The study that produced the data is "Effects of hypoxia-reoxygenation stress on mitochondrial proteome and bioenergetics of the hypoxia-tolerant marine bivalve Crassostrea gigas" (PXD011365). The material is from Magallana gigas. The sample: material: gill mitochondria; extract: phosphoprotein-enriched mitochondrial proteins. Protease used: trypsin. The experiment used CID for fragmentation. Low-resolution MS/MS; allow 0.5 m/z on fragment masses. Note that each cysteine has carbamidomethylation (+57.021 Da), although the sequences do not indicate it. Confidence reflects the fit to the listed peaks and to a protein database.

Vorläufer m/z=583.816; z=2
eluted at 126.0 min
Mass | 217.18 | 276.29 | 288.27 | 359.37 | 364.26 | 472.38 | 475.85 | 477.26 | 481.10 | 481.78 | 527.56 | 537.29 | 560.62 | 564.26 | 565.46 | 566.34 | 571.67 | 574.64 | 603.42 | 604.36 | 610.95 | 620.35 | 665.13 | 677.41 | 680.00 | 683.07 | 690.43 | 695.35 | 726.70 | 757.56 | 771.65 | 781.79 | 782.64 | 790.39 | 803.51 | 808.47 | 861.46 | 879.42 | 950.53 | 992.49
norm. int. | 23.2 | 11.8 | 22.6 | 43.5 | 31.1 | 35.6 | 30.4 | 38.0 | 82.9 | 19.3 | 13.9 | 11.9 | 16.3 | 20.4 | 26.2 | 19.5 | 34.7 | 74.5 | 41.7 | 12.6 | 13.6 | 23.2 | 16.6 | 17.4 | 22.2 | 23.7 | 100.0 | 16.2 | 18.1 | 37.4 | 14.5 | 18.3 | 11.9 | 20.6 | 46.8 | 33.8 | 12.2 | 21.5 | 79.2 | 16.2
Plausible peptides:
1) SEFLSMLALR [very high, 99%]
Elemental formula: C52H87N13O15S; Calculated monoisotopic mass: 1165.6165 Da; Share of listed intensity explained: 63%; Bonds covered: 8 of 9; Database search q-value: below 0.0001; Precursor neutral mass: 1165.617 Da; Order taken from the database: S1-E2
Matched peaks:
ion	m/z
y6+	690.43
y8+	950.53
p-H2O++	574.64
y7+	803.51
y3+	359.37
y5+	603.42
b4+	477.26
y4+	472.38
b7+	808.47
b3+	364.26
y8++	475.85
b2+	217.18
y2+	288.27
b8+	879.42
b7-H2O+	790.39
b5+	564.26
b6-H2O+	677.41
b6+	695.35
b9+	992.49
y5+ isotope	604.36
b8-H2O+	861.46